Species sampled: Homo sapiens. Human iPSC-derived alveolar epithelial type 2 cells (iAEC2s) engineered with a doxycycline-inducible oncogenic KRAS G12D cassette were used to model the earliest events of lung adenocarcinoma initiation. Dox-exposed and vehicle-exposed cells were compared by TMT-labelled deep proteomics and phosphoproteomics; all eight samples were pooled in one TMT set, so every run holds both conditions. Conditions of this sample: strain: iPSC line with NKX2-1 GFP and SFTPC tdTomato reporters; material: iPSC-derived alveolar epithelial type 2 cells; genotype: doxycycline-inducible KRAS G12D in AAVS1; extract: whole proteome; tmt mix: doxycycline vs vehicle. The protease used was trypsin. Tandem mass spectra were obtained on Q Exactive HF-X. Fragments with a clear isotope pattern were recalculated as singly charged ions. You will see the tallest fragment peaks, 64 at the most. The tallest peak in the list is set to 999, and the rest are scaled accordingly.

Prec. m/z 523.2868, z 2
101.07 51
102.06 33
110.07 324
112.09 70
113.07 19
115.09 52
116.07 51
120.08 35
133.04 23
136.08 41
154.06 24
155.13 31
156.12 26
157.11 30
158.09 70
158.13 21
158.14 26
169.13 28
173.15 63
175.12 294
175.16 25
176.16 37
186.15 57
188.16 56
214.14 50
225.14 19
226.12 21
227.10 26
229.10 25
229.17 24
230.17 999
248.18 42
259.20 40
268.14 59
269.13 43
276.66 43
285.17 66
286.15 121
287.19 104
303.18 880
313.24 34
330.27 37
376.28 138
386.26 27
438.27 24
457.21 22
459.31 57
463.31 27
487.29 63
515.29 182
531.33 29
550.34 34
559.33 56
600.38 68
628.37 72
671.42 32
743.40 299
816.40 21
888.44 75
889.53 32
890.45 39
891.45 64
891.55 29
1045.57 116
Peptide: (tmt)-GPMLDQR (45%); else (tmt)-GPMIDQR (45%)
The I/L forms fit the peaks equally well.
Measured neutral mass: 1044.559 Da
Ion assignments (best match): 175.12 is y1, 303.18 is y2, 287.19 is b1, 515.29 is b3, 628.37 is b4, 743.40 is b5, 157.11 is y1-H2O, 158.09 is y1-NH3, 285.17 is y2-H2O, 286.15 is y2-NH3, 259.20 is a1, 487.29 is a3, 600.38 is a4, 1045.57 is precursor, 457.21 is PMLD internal, 101.07 is imm Q, 112.09 is imm R-NH3, 230.17 is whole tag